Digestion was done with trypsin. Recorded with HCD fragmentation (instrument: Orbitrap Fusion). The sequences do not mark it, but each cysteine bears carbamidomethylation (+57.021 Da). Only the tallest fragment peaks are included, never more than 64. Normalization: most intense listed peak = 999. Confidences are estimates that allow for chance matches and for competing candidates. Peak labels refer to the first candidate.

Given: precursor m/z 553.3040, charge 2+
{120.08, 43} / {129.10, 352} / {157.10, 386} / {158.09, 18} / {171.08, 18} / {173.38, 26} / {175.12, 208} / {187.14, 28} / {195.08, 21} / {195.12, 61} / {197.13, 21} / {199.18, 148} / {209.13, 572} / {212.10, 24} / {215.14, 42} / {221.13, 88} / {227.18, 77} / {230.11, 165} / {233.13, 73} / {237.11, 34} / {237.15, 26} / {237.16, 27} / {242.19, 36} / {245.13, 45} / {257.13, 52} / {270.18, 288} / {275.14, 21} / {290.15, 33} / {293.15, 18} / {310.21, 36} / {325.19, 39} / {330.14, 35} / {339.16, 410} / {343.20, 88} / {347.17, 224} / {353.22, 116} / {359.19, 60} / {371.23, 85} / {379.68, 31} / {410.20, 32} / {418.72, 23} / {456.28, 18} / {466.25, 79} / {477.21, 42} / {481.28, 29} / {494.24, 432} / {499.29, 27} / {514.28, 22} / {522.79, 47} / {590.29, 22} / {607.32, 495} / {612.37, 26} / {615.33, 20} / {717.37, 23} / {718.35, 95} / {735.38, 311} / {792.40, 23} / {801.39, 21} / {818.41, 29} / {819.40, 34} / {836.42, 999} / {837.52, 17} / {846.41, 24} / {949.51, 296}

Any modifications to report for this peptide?
Yes. Present: carbamylation on the N-terminus.

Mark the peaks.
y1 +R = 175.12, y2 +D = 290.15, y3 +G = 347.17, y4 +F = 494.24, y5 +L = 607.32, y6 +Q = 735.38, y7 +T = 836.42, y7++ = 418.72, y8 +I = 949.51, b1 +(carb)-L = 157.10, b2 +I = 270.18, b3 +T = 371.23, b4 +Q = 499.29, b5 +L = 612.37, y1-NH3 = 158.09, y3-NH3 = 330.14, y4-NH3 = 477.21, y5-NH3 = 590.29, y6-H2O = 717.37, y6-NH3 = 718.35, y6-H2O++ = 359.19, y7-H2O = 818.41, y7-NH3 = 819.40, y7-NH3++ = 410.20, y8-H2O++ = 466.25, b3-H2O = 353.22, b4-H2O = 481.28, a1 = 129.10, a2 = 242.19, int. IT-CO = 187.14, int. IT-H2O = 197.13, int. TQ-H2O = 212.10, int. IT = 215.14, int. TQ = 230.11, int. ITQ-H2O = 325.19, int. ITQ = 343.20, int. ITQL = 456.28, imm F = 120.08

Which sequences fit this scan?
1. (carb)-LITQLFGDR - 0.90

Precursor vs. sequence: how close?
Error +0.6 ppm vs. calculated m/z 553.3037.